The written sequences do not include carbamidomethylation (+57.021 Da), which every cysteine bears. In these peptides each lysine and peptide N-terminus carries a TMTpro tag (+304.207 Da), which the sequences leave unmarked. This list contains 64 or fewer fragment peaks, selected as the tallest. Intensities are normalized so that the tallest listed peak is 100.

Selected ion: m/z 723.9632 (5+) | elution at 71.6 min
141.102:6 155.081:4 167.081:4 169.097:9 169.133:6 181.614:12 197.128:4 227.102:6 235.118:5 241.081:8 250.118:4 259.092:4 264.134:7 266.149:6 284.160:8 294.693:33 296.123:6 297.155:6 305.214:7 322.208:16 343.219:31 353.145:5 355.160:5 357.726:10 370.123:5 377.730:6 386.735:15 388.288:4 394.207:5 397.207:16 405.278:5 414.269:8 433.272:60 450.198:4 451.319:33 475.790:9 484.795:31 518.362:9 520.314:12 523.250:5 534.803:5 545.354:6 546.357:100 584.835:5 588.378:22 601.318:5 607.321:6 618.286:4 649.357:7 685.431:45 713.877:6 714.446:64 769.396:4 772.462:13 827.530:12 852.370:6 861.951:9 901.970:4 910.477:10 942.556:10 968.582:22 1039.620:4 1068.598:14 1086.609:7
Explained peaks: 451.319 y1 +K, 588.378 y2 +H, 294.693 y2 2+, 685.431 y3 +P, 343.219 y3 2+, 772.462 y4 +S, 386.735 y4 2+, 968.582 y6 +PV, 484.795 y6 2+, 1039.620 y7 +A, 520.314 y7 2+, 584.835 y8 2+ +E, 649.357 y9 2+ +E, 713.877 y10 2+ +E, 861.951 y13 2+ +PAQ, 910.477 y14 2+ +P, 607.321 y14 3+, 433.272 b1 +Q, 546.357 b2 +L, 714.446 b4 +PA, 827.530 b5 +L, 942.556 b6 +D, 1086.609 b8 +GS, 377.730 y4-H2O 2+, 475.790 y6-H2O 2+, 769.396 y11-NH3 2+, 901.970 y14-NH3 2+, 1068.598 b8-H2O, 405.278 a1, 518.362 a2, 141.102 PA-CO internal, 155.081 GP internal, 169.097 PA internal, 169.133 PV-CO internal, 197.128 PV internal, 227.102 PE internal, 235.118 PH internal, 241.081 EE-H2O internal, 259.092 EE internal, 266.149 PPA internal, 284.160 PVS internal, 297.155 PAQ internal, 394.207 PPAQ internal, 397.207 PALD internal, 523.250 PPAQE internal, 305.214 tag ion
Assignment: QLPALDGSLM[Oxidation]GPES[Phospho]PPAQEEEAPVSPHK
Confidence in the match: fair
Close rivals: QLPALDGS[Phospho]LM[Oxidation]GPESPPAQEEEAPVSPHK - speculative
Protein match: Protein KRI1 homolog (KRI1, Q8N9T8)
Observed mass: 3614.780 Da

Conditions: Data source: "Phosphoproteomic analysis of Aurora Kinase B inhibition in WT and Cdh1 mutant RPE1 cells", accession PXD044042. organism=Homo sapiens. The study asks how inhibition of Aurora kinase B with barasertib changes protein phosphorylation in wild-type and Cdh1 mutant RPE1 cells. Conditions were multiplexed with TMT16 labelling, and phosphopeptides were enriched and analysed; both runs hold the pooled labelled mix. Sample conditions: strain: RPE1; material: cells; tmt mix: wild type and Cdh1 mutant, barasertib and untreated. The enzyme used for digestion was trypsin. The instrument was Orbitrap Eclipse, and the fragmentation method was HCD.